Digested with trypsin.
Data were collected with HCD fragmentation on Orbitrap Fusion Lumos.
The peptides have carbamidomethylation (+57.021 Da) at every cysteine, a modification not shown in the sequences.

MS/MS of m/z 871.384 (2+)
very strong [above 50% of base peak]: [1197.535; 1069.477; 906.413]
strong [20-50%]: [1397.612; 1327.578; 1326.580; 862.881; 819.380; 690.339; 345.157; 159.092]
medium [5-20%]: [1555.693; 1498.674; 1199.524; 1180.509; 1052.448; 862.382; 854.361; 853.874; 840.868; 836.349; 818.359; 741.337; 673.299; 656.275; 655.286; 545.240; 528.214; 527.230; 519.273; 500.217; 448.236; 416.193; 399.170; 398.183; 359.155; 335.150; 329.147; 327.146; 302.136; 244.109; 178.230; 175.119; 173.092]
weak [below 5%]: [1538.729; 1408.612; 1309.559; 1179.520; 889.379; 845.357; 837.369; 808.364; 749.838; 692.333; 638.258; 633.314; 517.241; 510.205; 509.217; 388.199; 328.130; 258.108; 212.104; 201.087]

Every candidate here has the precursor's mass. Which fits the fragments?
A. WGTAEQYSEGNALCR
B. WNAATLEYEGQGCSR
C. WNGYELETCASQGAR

WGTAEQYSEGNALCR, labeled A.

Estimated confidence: 99%
Assigned peaks: 175.119 [y1], 335.150 [y2], 448.236 [y3], 519.273 [y4], 633.314 [y5], 690.339 [y6], 819.380 [y7], 906.413 [y8], 1069.477 [y9], 1197.535 [y10], 1326.580 [y11], 1397.612 [y12], 1498.674 [y13], 749.838 [y13++], 1555.693 [y14], 244.109 [b2], 345.157 [b3], 416.193 [b4], 545.240 [b5], 673.299 [b6], 836.349 [b7], 1052.448 [b9], 889.379 [y8-NH3], 1179.520 [y10-H2O], 1180.509 [y10-NH3], 1309.559 [y11-NH3], 327.146 [b3-H2O], 398.183 [b4-H2O], 527.230 [b5-H2O], 655.286 [b6-H2O], 656.275 [b6-NH3], 818.359 [b7-H2O], 388.199 [a4], 517.241 [a5], 808.364 [a7], 862.382 [prec-H2O++], 862.881 [prec-NH3++], 173.092 [internal TA], 201.087 [internal AE], 258.108 [internal EQ], 302.136 [internal TAE], 329.147 [internal AEQ], 359.155 [internal GTAE], 159.092 [W immonium], 1327.578 [y11 isotope]